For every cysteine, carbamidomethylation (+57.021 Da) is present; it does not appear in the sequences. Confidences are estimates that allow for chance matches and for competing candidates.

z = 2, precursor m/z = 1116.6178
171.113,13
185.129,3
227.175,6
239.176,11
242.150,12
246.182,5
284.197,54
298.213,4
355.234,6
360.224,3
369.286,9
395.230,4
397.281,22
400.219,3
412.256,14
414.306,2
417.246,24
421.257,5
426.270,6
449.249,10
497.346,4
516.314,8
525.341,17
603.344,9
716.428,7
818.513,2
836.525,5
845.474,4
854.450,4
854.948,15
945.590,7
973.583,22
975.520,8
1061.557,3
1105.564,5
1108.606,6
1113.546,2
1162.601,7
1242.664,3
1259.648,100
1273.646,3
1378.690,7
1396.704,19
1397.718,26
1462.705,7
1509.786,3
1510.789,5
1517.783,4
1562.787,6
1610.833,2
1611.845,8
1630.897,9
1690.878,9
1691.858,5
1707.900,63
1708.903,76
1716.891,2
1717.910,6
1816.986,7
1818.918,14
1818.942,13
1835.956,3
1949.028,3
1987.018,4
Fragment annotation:
246.182	y2
360.224	y3
417.246	y4
516.314	y5
603.344	y6
716.428	y7
845.474	y8
1061.557	y10
1162.601	y11
1259.648	y12
1396.704	y13
1509.786	y14
1610.833	y15
1707.900	y16
854.450	y16 2+
1835.956	y17
1949.028	y18
171.113	b2
284.197	b3
397.281	b4
525.341	b5
836.525	b8
973.583	b9
400.219	y4-NH3
1378.690	y13-H2O
1690.878	y16-NH3
1818.918	y17-NH3
818.513	b8-H2O
369.286	a4
497.346	a5
945.590	a9
185.129	internal AI
227.175	internal IL
242.150	internal LQ
298.213	internal AIL
355.234	internal ILQ
426.270	internal AILQ
449.249	internal PTLH
1397.718	y13 M+1
1510.789	y14 M+1
1708.903	y16 M+1
Top candidate: VAILQPTLHPTSEELSVGNVK
Estimated probability: 0.99
Alternative assignments: none close
Modifications: none | Monoisotopic mass: 2231.2161 Da | Error: +2.2 ppm | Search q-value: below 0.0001 | Protein: Small COPII coat GTPase SAR1 (SMACR_06445, A0A8S8ZFW0) | Location: 45-65

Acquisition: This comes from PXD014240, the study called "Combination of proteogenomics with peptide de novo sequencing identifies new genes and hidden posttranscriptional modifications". The sample is from Sordaria macrospora. Recorded for this sample: strain: R19027 (wild type); genotype: wild type; genome: PRJNA391581; material: mycelium; time: 7 days; medium: BMM liquid medium; method: trypsin digestion, pH 8. Proteolysis was carried out with trypsin.